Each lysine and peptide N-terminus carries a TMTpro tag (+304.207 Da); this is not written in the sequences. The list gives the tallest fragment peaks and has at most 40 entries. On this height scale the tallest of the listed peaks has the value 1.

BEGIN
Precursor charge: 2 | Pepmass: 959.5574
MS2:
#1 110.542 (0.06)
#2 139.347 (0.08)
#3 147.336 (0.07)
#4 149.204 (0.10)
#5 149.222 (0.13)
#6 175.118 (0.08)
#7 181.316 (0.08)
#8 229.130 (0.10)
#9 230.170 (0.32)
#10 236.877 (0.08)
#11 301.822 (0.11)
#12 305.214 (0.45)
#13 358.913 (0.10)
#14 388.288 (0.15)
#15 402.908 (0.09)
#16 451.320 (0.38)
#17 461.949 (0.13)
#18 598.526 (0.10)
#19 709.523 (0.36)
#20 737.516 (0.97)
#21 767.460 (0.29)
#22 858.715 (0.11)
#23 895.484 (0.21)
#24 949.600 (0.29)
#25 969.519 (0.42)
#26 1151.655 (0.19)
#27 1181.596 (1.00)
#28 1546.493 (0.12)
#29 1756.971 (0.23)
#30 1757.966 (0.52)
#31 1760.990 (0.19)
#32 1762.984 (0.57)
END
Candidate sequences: {"KPDSDTSQK": "90%"}
Mods: only the fixed ones
Precursor mass error: +0.7 ppm
Intensity explained: 54%
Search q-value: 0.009
Interpreted peaks: cleaved tag 305.214 | y1 451.320 | a1 709.523 | b1 737.516 | y4 767.460 | b3 949.600 | y6 969.519 | b5 1151.655 | y8 1181.596

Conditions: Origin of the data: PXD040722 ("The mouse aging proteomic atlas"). The sample is from Mus musculus. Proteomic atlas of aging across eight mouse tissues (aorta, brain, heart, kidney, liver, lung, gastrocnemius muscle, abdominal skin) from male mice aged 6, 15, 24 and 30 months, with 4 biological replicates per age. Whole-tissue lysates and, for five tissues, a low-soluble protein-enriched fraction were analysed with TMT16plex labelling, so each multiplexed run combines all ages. Experimental condition: strain: C57BL/6J; genotype: wild type; mixed in run: ages 6, 15, 24 and 30 months. Digestion was done with trypsin. Spectra were acquired on Orbitrap Fusion Lumos.